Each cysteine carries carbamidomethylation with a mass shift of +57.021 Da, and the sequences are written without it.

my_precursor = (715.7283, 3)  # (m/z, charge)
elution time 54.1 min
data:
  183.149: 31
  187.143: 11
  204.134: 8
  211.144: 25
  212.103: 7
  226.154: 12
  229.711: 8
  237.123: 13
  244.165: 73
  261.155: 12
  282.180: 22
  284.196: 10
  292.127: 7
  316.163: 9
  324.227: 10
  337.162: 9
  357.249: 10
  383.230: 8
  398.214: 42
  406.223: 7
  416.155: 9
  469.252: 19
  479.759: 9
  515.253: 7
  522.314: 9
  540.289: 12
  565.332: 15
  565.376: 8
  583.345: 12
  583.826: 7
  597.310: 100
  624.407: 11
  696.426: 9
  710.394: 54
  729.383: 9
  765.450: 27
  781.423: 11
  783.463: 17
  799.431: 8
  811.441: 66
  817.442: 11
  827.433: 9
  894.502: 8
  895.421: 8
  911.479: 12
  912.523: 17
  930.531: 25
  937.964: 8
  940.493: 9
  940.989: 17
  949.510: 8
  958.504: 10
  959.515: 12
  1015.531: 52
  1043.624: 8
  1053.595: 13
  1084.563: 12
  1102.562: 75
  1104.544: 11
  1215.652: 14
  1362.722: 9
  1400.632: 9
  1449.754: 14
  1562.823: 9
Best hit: IPLASTLSFLSGFTLGAAHGGK
Confidence: confident
PTMs: none | Chemical formula: C99H157N25O28 | Precursor mass error: +0.0 ppm | Intensity explained: 70% | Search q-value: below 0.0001 | Protein match: Uncharacterized protein (CTHT_0074630, G0SI61) | Location: 52-73 | Observed mass: 2144.163 Da
Peaks accounted for:
y7+: 597.31
y12+: 1102.56
y9+: 811.44
y8+: 710.39
y11+: 1015.53
y4+: 398.21
a2+: 183.15
b8-H2O+: 765.45
b9+: 930.53
b2+: 211.14
internal-PLA: 282.18
y5+: 469.25
b9-H2O+: 912.52
b8+: 783.46
b6-H2O+: 565.33
y13+: 1215.65
y15+: 1449.75
b6+: 583.35
y19++: 911.48
y3+: 261.16
y20-NH3++: 959.52
y6+: 540.29
y12-H2O+: 1084.56
b3+: 324.23
y10+: 958.50
b7+: 696.43
y10++: 479.76
y16+: 1562.82
internal-GAAH: 337.16
y14+: 1362.72
y10-H2O+: 940.49
y2+: 204.13
b10+: 1043.62
internal-SGF: 292.13
y9++: 406.22

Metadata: Source species: Thermochaetoides thermophila. The proteins were cleaved with trypsin. Spectra were recorded on Orbitrap Fusion Lumos using HCD fragmentation.